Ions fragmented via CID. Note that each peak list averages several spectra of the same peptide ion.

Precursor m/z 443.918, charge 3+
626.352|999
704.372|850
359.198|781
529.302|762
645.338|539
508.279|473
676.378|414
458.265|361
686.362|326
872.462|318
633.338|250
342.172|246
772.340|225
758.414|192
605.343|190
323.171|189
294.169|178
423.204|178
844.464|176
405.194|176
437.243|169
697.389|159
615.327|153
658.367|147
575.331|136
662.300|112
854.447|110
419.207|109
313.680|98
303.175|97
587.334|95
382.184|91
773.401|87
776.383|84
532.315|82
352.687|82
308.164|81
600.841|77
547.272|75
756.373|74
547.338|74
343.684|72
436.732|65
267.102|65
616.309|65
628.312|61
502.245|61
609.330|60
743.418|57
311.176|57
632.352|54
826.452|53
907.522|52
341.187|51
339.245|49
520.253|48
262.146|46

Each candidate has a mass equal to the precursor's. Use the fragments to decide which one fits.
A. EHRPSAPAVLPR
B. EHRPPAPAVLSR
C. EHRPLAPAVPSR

C, EHRPLAPAVPSR.

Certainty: 99%
Peak labels: 262.146 [y2], 267.102 [b2], 303.175 [y9^3], 308.164 [b5-H2O^2], 313.680 [y6^2], 341.187 [y3-H2O], 342.172 [y3-NH3], 343.684 [b6-H2O^2], 352.687 [b6^2], 359.198 [y3], 405.194 [b3-H2O], 423.204 [b3], 436.732 [b8^2], 458.265 [y4], 502.245 [b4-H2O], 520.253 [b4], 529.302 [y5], 532.315 [y10^2], 600.841 [y11^2], 605.343 [a5], 609.330 [y6-NH3], 615.327 [b5-H2O], 616.309 [b5-NH3], 626.352 [y6], 633.338 [b5], 676.378 [a6], 686.362 [b6-H2O], 697.389 [y7], 704.372 [b6], 844.464 [a8], 854.447 [b8-H2O], 872.462 [b8], 907.522 [y9]